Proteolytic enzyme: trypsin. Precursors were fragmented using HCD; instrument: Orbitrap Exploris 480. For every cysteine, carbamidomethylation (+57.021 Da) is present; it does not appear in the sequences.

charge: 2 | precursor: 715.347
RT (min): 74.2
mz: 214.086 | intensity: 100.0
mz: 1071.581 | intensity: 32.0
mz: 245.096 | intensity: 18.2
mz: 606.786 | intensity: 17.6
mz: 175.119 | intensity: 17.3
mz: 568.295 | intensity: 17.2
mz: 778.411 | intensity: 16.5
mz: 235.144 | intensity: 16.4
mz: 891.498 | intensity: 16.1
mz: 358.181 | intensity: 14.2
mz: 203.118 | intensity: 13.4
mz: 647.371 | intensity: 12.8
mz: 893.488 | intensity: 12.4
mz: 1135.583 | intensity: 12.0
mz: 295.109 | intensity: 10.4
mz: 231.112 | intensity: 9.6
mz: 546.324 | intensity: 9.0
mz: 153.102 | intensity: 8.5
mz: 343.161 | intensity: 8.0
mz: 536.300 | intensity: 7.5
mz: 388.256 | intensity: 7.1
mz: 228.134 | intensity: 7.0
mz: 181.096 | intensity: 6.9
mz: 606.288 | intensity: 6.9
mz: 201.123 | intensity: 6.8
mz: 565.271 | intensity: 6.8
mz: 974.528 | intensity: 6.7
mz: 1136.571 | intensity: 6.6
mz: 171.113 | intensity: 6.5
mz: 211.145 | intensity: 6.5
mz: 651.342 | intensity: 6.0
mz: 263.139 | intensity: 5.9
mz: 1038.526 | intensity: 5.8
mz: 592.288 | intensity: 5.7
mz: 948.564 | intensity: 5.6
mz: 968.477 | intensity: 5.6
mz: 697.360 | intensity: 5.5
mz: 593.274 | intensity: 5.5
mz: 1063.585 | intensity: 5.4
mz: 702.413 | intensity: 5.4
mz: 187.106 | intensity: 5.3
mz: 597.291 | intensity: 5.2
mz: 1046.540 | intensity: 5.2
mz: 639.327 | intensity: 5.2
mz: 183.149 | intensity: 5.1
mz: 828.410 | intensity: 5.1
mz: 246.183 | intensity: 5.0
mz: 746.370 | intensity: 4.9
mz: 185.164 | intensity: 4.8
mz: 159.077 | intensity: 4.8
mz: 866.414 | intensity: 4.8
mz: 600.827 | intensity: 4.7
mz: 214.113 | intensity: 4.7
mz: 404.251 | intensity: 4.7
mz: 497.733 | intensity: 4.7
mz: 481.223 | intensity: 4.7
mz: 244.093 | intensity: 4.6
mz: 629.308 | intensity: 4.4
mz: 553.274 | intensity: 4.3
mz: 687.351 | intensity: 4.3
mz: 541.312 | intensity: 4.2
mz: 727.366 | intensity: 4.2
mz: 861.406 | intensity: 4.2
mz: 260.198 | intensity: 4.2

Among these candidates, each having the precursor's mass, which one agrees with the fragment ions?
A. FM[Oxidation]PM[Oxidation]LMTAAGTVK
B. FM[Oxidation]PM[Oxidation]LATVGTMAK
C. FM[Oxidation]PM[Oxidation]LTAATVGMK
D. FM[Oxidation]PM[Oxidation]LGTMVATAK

The answer is A.

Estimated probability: 99%
Peaks accounted for: 231.11 is b2-CH4SO; 246.18 is y2; 295.11 is b2; 404.25 is y4; 536.30 is y11-CH4SO++; 546.32 is y6; 568.30 is y11++; 647.37 is y7; 778.41 is y8; 891.50 is y9; 974.53 is y10-CH4SO; 1038.53 is y10; 1071.58 is y11-CH4SO; 1135.58 is y11